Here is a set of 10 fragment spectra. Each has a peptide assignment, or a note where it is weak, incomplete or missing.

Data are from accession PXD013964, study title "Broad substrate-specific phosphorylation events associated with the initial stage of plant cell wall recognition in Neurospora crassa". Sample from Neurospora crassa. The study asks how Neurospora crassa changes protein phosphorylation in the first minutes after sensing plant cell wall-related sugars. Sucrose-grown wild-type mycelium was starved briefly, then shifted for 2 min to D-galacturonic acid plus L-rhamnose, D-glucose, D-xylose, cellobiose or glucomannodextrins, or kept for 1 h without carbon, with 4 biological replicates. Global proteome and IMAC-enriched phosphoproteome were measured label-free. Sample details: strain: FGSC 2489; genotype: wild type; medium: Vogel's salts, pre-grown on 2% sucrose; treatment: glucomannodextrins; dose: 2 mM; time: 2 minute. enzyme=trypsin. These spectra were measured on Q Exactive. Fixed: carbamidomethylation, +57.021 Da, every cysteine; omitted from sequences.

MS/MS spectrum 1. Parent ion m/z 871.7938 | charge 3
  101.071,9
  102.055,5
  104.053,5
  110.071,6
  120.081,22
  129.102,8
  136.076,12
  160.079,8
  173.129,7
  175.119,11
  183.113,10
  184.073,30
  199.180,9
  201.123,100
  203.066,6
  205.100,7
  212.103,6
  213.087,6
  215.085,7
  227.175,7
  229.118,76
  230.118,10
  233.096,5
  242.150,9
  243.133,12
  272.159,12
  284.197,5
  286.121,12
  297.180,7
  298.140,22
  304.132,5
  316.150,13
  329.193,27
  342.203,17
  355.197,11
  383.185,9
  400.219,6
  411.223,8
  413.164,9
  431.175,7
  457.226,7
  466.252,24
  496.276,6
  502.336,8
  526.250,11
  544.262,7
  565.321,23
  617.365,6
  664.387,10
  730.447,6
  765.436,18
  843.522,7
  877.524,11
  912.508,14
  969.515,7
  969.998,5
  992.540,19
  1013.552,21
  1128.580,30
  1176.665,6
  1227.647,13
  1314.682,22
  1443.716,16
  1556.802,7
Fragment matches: 101.071: immonium Q, 102.055: immonium E, 110.071: immonium H, 120.081: immonium F, 175.119: y1, 199.180: internal LI-CO, 201.123: a2, 203.066: internal DS, 227.175: internal LI, 229.118: b2, 242.150: internal IQ, 243.133: internal LE, 272.159: internal TGL, 284.197: internal GLL, 298.140: internal IDS-H2O, 316.150: internal IDS, 329.193: y3, 342.203: b3, 400.219: internal IQTG, 431.175: internal ESVD, 457.226: b4, 466.252: y4, 526.250: b5-H2O, 544.262: b5, 565.321: y5, 664.387: y6, 765.436: y7, 912.508: y8, 969.515: y18-H2O²⁺, 969.998: y18-NH3²⁺, 1013.552: y9, 1128.580: y10, 1227.647: y11, 1314.682: y12, 1443.716: y13, 1556.802: y14
Best match: DLIDSIQTGLLESVDTFTVVHGPR picked at isotope +1
Match probability: 98%

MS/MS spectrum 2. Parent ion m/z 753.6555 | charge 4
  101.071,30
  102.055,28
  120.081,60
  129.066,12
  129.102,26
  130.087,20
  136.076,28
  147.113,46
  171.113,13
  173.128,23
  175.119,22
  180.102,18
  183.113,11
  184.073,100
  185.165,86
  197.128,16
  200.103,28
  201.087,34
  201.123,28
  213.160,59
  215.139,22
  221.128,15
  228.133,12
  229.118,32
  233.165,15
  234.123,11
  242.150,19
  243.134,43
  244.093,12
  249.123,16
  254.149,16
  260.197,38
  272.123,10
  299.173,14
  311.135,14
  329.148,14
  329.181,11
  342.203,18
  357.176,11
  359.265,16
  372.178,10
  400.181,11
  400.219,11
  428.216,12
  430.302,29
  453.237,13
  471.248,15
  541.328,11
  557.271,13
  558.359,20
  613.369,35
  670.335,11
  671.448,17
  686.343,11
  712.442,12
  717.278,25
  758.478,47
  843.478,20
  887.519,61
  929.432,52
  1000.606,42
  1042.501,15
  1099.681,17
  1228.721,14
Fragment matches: 101.071: immonium Q, 102.055: immonium E, 129.102: y1-H2O, 130.087: y1-NH3, 147.113: y1, 171.113: internal AV, 173.128: internal SL-CO, 183.113: internal SL-H2O, 185.165: a2, 200.103: internal AQ, 201.087: internal AE, 201.123: internal SL, 213.160: b2, 215.139: internal EL-CO, 228.133: internal QV, 229.118: internal DI, 242.150: internal LQ, 243.134: internal EL, 244.093: internal QD, 260.197: y2, 272.123: internal AEA, 299.173: internal AQV, 311.135: internal EAQ-H2O, 329.148: internal EAQ, 329.181: internal SLQ, 342.203: internal VEL, 357.176: internal QDI, 359.265: y3, 372.178: internal ELE, 400.181: internal AEAQ, 400.219: internal SLQA, 428.216: internal QDIA, 430.302: y4, 471.248: internal VELE, 541.328: y5-NH3, 558.359: y5, 671.448: y6, 686.343: b8, 758.478: y7, 887.519: y8, 929.432: b10, 1000.606: y9, 1099.681: y10, 1228.721: y11
Best match: IVSGGGSQQDIAEAQVELEVLESLQAVLK picked at isotope +1
Match probability: 98%

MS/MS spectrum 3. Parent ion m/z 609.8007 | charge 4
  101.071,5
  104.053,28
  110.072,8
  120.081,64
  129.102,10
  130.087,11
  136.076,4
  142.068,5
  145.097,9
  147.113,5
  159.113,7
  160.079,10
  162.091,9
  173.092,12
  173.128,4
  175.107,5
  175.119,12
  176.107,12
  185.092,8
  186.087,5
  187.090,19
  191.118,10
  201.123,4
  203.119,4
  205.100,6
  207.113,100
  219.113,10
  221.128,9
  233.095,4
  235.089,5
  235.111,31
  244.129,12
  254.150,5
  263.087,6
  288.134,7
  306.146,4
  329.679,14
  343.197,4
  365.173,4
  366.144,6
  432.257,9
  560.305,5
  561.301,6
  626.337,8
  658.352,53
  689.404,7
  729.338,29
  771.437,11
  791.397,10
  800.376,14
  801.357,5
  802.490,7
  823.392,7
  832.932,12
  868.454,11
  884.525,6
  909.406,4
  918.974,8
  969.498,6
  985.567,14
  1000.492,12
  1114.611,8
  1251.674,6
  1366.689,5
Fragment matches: 101.071: immonium Q, 104.053: immonium M, 110.072: immonium H, 120.081: immonium F, 145.097: internal TA-CO, 173.092: internal TA, 175.119: y1, 186.087: internal GQ, 205.100: internal MT-CO, 207.113: a2, 233.095: internal MT, 235.111: b2, 263.087: internal MM, 329.679: y5²⁺, 366.144: b3, 432.257: y3, 561.301: y4, 626.337: y10²⁺, 658.352: y5, 771.437: y6, 832.932: y14²⁺, 868.454: y15²⁺, 884.525: y7, 918.974: y16²⁺, 969.498: y17²⁺, 985.567: y8, 1114.611: y9, 1251.674: y10, 1366.689: y11
Best match: SFMMTTAGQIDHETLLPEKER picked at isotope +2
Match probability: 99%

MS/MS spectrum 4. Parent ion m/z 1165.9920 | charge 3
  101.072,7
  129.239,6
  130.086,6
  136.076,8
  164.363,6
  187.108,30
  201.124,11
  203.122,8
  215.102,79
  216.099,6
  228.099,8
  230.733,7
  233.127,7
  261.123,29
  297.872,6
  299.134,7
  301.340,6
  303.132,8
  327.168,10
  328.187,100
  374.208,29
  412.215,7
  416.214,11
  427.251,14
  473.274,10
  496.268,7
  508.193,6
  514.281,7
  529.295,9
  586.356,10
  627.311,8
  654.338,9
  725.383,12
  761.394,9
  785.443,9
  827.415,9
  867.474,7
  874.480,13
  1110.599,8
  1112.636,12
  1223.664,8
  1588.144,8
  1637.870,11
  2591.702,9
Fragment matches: 130.086: y1-NH3, 136.076: immonium Y, 187.108: a2, 215.102: b2, 233.127: internal PY-CO, 261.123: internal PY, 328.187: b3, 427.251: b4, 473.274: internal PYLV, 496.268: b5-H2O, 514.281: b5, 586.356: internal PYLVI, 654.338: b7-H2O, 725.383: b8-H2O, 761.394: y7, 867.474: y16-NH3²⁺, 874.480: y8, 1110.599: y10, 1223.664: y11, 1637.870: y15
Best match: DVIVSGTAISSQLPYLVIIDSVIHVLGDISEIK picked at isotope +2
Match probability: 60%

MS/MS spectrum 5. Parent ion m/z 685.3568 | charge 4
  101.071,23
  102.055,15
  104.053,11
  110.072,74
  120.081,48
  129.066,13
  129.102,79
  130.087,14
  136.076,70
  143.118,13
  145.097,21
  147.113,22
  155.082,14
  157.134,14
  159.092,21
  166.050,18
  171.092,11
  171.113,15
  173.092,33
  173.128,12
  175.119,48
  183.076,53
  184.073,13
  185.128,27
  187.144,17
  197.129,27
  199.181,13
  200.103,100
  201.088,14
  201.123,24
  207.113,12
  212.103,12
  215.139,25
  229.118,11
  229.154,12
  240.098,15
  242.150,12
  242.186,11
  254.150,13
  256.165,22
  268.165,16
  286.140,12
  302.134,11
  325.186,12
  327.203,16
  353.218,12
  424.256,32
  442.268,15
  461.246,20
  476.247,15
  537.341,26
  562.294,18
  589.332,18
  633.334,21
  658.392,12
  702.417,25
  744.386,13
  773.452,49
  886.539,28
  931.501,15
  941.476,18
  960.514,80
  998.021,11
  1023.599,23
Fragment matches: 101.071: immonium Q, 102.055: immonium E, 110.072: immonium H, 136.076: immonium Y, 175.119: y1, 183.076: b2-NH3, 200.103: b2, 302.134: internal TAE, 476.247: y4, 589.332: y5, 702.417: y6, 773.452: y7, 886.539: y8, 941.476: y16²⁺, 998.021: y17²⁺, 1023.599: y9
Best match: AQITAEQISDNHEYLHLALLTAER picked at isotope +2
Match probability: 90%

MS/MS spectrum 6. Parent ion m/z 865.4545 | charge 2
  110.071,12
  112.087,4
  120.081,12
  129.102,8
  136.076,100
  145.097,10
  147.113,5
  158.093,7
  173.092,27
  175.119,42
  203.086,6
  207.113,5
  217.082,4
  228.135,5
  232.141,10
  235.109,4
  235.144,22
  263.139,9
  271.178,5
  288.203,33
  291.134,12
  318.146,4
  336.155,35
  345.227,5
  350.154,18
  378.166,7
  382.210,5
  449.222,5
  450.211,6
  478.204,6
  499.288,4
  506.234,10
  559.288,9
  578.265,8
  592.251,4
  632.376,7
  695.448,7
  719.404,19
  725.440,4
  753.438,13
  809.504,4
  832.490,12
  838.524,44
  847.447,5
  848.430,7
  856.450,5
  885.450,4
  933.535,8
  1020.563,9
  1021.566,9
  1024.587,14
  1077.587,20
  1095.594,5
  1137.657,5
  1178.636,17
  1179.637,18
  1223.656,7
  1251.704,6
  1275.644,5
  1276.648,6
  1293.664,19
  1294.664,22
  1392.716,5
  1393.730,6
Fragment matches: 112.087: immonium R-NH3, 136.076: immonium Y, 145.097: a2, 158.093: y1-NH3, 173.092: b2, 175.119: y1, 207.113: internal AY-CO, 217.082: internal DT, 232.141: y2, 235.109: internal AY, 235.144: internal YV-CO, 263.139: internal YV, 318.146: b3-H2O, 336.155: b3, 345.227: y3, 378.166: internal YVD, 632.376: y6, 719.404: y7, 832.490: y8, 933.535: y9, 1020.563: y10, 1021.566: y10 13C, 1077.587: y11, 1178.636: y12, 1179.637: y12 13C, 1275.644: y13-H2O, 1276.648: y13-NH3, 1293.664: y13, 1294.664: y13 13C
Best match: TAYVDTGSTISSSIIGR picked at isotope +2
Match probability: 99%

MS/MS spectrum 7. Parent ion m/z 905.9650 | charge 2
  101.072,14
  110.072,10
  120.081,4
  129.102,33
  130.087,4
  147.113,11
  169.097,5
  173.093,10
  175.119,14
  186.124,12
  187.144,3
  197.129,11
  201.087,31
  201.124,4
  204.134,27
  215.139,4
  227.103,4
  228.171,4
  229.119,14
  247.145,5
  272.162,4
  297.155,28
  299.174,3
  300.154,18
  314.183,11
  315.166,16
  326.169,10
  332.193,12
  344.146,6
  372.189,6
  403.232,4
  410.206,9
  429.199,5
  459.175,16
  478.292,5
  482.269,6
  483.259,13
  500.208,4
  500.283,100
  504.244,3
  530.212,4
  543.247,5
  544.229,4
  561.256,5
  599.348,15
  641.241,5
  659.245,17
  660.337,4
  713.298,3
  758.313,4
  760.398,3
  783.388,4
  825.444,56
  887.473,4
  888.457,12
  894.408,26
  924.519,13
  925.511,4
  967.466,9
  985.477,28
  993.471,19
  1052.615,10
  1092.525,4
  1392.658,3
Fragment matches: 101.072: immonium Q, 129.102: y1-H2O, 130.087: y1-NH3, 147.113: y1, 169.097: internal PA, 173.093: a2, 186.124: y2-H2O, 197.129: internal VP, 201.087: b2, 201.124: internal EV-CO, 204.134: y2, 227.103: internal PE, 228.171: internal VK, 229.119: internal EV, 272.162: a3, 297.155: internal PAQ, 300.154: b3, 314.183: y3-H2O, 315.166: y3-NH3, 326.169: internal VPE, 332.193: y3, 344.146: internal VED, 403.232: y4, 429.199: b4, 459.175: internal VEDD, 483.259: y5-NH3, 500.283: y5, 544.229: b5, 599.348: y6, 641.241: b6-H2O, 659.245: b6, 758.313: b7, 825.444: y8, 924.519: y9, 967.466: b9-H2O, 985.477: b9, 1052.615: y10
Best match: AEVEDDVKVPEVPAQGK picked at isotope +1
Match probability: 99%

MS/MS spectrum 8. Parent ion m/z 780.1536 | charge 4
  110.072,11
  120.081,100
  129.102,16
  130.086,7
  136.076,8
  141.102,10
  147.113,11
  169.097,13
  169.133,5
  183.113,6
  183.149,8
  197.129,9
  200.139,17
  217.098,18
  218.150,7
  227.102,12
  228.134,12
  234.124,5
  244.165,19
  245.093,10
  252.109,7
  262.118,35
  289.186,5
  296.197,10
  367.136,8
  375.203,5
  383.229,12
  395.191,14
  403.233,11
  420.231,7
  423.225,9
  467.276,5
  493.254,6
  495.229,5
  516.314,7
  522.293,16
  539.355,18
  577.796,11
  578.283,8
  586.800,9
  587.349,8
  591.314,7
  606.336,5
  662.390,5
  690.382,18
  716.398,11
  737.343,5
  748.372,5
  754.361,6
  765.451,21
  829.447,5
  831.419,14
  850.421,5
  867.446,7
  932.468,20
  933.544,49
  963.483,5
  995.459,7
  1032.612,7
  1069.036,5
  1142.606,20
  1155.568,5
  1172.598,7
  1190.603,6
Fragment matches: 110.072: immonium H, 120.081: immonium F, 129.102: y1-H2O, 130.086: y1-NH3, 147.113: y1, 200.139: y2-H2O, 218.150: y2, 228.134: internal NL, 234.124: a2, 245.093: b2-NH3, 252.109: internal NH, 262.118: b2, 289.186: y3, 367.136: internal HND, 375.203: b3, 403.233: y4, 493.254: internal LQNH, 495.229: internal DKHN, 516.314: y5, 587.349: y6, 716.398: y7, 737.343: b6-NH3, 754.361: b6, 831.419: y8, 850.421: b7-NH3, 867.446: b7, 932.468: y9, 1069.036: y21²⁺, 1142.606: y11
Best match: FNLQNHLLGGASIDKHNDPLTDEALNAAK picked at isotope +1
Match probability: 98%

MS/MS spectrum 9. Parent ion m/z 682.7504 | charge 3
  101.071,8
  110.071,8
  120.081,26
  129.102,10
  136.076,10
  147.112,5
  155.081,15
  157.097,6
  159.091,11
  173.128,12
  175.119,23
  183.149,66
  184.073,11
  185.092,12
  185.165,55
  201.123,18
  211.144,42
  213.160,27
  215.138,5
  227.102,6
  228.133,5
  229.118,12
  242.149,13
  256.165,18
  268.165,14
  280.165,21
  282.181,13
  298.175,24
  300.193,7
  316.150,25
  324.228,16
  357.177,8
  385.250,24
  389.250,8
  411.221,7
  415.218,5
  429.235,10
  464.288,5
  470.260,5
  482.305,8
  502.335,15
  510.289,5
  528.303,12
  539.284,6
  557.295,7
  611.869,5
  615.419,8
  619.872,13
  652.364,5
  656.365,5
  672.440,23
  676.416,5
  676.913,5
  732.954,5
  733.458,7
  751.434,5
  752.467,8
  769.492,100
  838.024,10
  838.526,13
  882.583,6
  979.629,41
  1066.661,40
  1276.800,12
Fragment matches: 101.071: immonium Q, 155.081: internal PG, 157.097: internal SP-CO, 173.128: internal SI-CO, 175.119: y1, 183.149: internal PI-CO, 185.092: internal SP, 185.165: a2, 201.123: internal SI, 211.144: internal PI, 213.160: b2, 215.138: internal IT, 229.118: internal ID, 242.149: internal LQ, 268.165: internal LPG, 280.165: internal PIS-H2O, 282.181: b3-H2O, 298.175: internal PIS, 300.193: b3, 316.150: internal SID, 357.177: internal DLQ, 385.250: y7²⁺, 389.250: y3, 415.218: internal VSID, 429.235: internal SIDL, 470.260: internal IDLQ, 502.335: y4, 510.289: b5-H2O, 528.303: b5, 615.419: y5, 672.440: y6, 676.416: precursor-H2O³⁺, 751.434: b7-H2O, 752.467: y7-NH3, 769.492: y7, 882.583: y8, 979.629: y9, 1066.661: y10, 1276.800: y12
Best match: IVSIDLQPISPLPGIITLR picked at isotope +1
Match probability: 99%

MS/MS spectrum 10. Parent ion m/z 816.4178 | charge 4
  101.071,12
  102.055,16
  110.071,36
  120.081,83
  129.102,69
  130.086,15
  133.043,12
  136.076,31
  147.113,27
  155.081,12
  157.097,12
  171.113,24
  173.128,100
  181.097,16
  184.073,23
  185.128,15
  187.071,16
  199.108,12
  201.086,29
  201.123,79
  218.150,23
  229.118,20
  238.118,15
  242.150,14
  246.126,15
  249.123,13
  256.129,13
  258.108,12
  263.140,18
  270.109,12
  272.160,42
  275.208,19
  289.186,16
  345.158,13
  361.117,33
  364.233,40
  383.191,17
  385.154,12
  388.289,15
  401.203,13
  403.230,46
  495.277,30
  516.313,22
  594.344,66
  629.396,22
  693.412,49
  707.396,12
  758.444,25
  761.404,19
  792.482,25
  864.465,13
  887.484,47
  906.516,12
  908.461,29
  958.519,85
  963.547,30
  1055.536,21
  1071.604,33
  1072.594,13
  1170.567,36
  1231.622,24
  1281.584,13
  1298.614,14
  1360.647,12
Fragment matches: 101.071: immonium Q, 102.055: immonium E, 110.071: immonium H, 120.081: immonium F, 129.102: y1-H2O, 130.086: y1-NH3, 147.113: y1, 238.118: internal GPT-H2O, 256.129: internal GPT, 258.108: internal AGE, 275.208: y2, 364.233: b3, 388.289: y3, 495.277: b4, 594.344: b5, 693.412: b6, 761.404: y6, 792.482: b7, 906.516: b9, 908.461: y7, 963.547: b10, 1055.536: y8, 1170.567: y9, 1281.584: y10-NH3, 1298.614: y10
Best match: LLHMVVVGGGPTGVEFAGELQDFFEEDIKK picked at isotope +1
Match probability: 98%